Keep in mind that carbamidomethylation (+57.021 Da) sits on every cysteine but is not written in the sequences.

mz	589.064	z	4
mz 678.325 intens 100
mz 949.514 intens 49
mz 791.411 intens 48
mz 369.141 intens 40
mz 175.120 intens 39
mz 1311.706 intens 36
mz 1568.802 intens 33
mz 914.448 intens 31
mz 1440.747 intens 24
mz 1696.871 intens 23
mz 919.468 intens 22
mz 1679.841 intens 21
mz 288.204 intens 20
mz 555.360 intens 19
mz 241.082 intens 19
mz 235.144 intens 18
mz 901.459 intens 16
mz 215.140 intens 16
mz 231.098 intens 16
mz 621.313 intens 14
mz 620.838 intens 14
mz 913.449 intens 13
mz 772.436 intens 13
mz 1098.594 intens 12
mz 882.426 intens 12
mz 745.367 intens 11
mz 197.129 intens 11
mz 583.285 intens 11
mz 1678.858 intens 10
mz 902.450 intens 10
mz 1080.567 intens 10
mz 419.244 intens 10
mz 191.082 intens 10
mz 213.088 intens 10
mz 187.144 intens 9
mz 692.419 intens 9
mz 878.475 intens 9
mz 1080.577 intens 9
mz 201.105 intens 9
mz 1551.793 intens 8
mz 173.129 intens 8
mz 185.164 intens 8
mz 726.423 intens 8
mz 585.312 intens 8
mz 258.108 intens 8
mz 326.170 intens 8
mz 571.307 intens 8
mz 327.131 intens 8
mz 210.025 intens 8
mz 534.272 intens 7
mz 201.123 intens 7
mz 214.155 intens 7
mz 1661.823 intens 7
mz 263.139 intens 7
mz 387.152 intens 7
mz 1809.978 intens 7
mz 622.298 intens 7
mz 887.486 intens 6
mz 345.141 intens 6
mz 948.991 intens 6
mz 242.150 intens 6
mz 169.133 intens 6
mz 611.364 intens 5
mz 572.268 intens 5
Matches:
- ITELSIQQEAAAGHPELRPHR - confident
Backbone bonds with an ion: 9 of 20
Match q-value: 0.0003
Neutral mass: 2352.227 Da
Order not shown by the fragments: I1-T2, E3-L4, S5-I6, G13-H20
Fragment ions:
175.120  y1
1311.706  y12
1568.802  y14
1440.747  y13
1696.871  y15
1679.841  y15-NH3
215.140  b2
620.838  y11^2+
1098.594  y9
197.129  b2-H2O
1678.858  y15-H2O
187.144  a2
1080.577  y9-H2O
1551.793  y14-NH3
326.170  b3-H2O
887.486  y7-NH3
948.991  y17^2+

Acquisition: The sample is from Streptomyces rimosus subsp. rimosus. Recorded for this sample: material: cells. enzyme=trypsin. The mass spectrometer was Q Exactive HF. Note that fragments of known charge are reported as if singly charged.